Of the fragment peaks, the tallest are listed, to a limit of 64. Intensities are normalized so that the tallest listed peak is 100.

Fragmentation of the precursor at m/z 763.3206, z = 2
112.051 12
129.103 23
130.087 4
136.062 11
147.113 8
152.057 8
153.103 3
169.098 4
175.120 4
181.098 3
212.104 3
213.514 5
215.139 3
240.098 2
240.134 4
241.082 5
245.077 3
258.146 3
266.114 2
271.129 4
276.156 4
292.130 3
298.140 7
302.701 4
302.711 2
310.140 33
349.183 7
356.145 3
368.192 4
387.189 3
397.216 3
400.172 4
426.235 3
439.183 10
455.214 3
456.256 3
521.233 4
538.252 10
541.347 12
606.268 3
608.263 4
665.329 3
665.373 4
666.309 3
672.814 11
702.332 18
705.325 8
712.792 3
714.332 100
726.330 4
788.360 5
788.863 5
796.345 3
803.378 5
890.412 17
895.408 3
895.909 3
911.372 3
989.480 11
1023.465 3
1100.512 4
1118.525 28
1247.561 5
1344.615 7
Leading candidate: T(+79.97)PEEVSTPAEEEK (confidence 99%)
Mods: phosphorylation on T1
Chemical formula: C60H97N14O30P
Mass error: +2.2 ppm
Share of listed intensity explained: 67%
Protein: Ankyrin-2 (ANK2, Q01484)
Residues: 3797-3809
Measured neutral mass: 1524.627 Da
Order not fixed by the main ion series: P8-E11
Fragment annotation: y1 at 147.113, y2 at 276.156, y6 at 702.332, y7 at 803.378, y8 at 890.412, y9 at 989.480, y10 at 1118.525, y11 at 1247.561, y12 at 1344.615, y12(2+) at 672.814, y1-18 at 129.103, y1-17 at 130.087, y2-18 at 258.146, y3-18 at 387.189, y10-18 at 1100.512, b2-98 at 181.098, b3-98 at 310.140, b4-98 at 439.183, b5-98 at 538.252, b7-98 at 726.330, b10-98 at 1023.465, precursor-98(2+) at 714.332, internal PA at 169.098, internal PAE at 298.140, internal PEE at 356.145, internal PEEV at 455.214

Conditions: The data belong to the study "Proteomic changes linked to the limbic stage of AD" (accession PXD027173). The origin of the sample is Homo sapiens. The sample: material: brain tissue, hippocampal formation; clinical group: Alzheimer's disease (Braak stage III-IV); extract: Fe(III)-IMAC phosphopeptide enrichment. Protein digestion was performed with trypsin. Instrument: Q Exactive HF (fragmentation by HCD).